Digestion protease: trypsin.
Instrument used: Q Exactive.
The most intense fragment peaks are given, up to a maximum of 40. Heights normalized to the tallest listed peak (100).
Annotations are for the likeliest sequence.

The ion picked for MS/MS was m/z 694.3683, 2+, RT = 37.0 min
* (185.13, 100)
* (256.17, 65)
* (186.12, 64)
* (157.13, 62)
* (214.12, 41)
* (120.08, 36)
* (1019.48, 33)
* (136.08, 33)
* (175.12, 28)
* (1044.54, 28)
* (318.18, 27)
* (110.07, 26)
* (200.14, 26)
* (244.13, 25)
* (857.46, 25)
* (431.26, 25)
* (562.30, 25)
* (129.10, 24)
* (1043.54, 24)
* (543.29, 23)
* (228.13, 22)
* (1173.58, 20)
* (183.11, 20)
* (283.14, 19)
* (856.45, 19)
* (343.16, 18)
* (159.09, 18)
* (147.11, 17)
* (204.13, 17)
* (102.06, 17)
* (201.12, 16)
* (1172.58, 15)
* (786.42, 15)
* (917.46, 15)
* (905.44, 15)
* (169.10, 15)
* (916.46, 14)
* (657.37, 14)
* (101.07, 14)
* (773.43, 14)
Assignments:
| m/z | ion |
|---|---|
| 147.11 | y1 +K |
| 204.13 | y2 +G |
| 318.18 | y3 +N |
| 431.26 | y4 +L |
| 562.30 | y5 +M |
| 905.44 | y8 +DDI |
| 1019.48 | y9 +N |
| 185.13 | b2 +LA |
| 256.17 | b3 +A |
| 129.10 | y1-H2O |
| 186.12 | y2-H2O |
| 157.13 | a2 |
| 343.16 | int(LND) |
Match: LAALNDDIMLNGK [0.99]
Modifications: none | Molecular formula: C59H102N16O20S | Calculated mass: 1386.7177 Da | Error: +3.1 ppm | Cleavages seen: 9 of 12 | Neutral mass: 1386.722 Da